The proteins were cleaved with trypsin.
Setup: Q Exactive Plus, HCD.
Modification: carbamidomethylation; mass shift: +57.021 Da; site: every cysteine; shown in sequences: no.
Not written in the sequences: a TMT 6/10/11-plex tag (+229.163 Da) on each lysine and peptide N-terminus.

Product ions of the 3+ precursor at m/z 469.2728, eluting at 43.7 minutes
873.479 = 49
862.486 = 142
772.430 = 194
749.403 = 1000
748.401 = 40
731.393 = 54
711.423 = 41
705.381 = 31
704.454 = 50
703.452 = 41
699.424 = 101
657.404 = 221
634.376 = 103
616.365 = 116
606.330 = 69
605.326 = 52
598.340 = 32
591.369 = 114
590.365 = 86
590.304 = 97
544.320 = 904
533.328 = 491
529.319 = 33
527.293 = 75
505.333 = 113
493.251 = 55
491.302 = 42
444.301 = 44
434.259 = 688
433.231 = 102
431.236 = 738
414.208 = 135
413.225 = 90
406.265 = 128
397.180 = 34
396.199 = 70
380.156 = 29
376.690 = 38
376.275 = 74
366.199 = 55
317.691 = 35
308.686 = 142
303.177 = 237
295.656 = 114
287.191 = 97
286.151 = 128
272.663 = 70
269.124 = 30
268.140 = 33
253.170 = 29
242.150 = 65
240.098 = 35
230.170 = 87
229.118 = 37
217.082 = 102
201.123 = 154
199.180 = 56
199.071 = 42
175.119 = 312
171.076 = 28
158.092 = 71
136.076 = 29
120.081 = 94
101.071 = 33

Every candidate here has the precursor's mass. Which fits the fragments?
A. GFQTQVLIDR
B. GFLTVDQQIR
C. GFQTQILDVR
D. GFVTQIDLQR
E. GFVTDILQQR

Choice E, GFVTDILQQR. In terms of matched b and y ions, the counts are 3 for A, 6 for B, 3 for C, 8 for D and 14 for E.

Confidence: 99%
Identified fragments: immonium Q at 101.07; immonium F at 120.08; y1-NH3 at 158.09; y1 at 175.12; TD-H2O internal at 199.07; VT internal at 201.12; TD internal at 217.08; DI internal at 229.12; tag ion at 230.17; LQ internal at 242.15; y4 2+ at 272.66; y2-NH3 at 286.15; b1 at 287.19; y2 at 303.18; a2 at 406.27; y3-H2O at 413.23; y3-NH3 at 414.21; y3 at 431.24; b2 at 434.26; a3 at 505.33; y4-NH3 at 527.29; b3 at 533.33; y4 at 544.32; b4-H2O at 616.37; b4 at 634.38; y5 at 657.40; b5-H2O at 731.39; b5 at 749.40; y6 at 772.43; b6 at 862.49; y7 at 873.48